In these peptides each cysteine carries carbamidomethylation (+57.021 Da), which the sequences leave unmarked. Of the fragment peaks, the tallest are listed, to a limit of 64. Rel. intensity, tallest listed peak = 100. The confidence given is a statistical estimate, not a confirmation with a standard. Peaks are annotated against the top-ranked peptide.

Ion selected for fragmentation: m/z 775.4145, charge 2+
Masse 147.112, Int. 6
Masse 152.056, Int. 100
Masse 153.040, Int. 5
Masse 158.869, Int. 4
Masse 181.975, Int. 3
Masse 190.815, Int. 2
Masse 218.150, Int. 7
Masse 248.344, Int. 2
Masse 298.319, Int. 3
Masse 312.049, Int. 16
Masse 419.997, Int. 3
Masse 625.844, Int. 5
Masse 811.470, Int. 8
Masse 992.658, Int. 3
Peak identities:
147.11,y1 +K
218.15,y2 +A
811.47,y7
625.84,y12++
Matches:
1) IADGPDAVHLETIAK (0.90)
Modified residues: none
Calculated mass: 1548.8148 Da
Precursor mass error: -0.2 ppm
Intensity explained: 16%
Bond coverage: 4 of 14
Source protein: Acyl-CoA dehydrogenase family member 11 (acds-10, O01590)
Protein positions: 964-978
Taxon: Caenorhabditis elegans
Order not shown by the fragments: I1-D3, G4-V8, H9-I13

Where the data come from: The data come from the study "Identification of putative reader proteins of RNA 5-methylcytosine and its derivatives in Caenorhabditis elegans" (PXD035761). The specimen is from Caenorhabditis elegans. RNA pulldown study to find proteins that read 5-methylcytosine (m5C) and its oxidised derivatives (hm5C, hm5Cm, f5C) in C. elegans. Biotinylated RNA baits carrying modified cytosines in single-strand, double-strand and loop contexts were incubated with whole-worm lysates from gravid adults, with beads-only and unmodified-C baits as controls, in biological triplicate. Conditions of this sample: material: whole worm lysate, RNA bait pulldown; time: gravid adult; medium: NGM plates with E. coli HB101. Enzymatic digestion was performed using trypsin. Acquired on Q Exactive. Note that fragments of known charge are reported as if singly charged.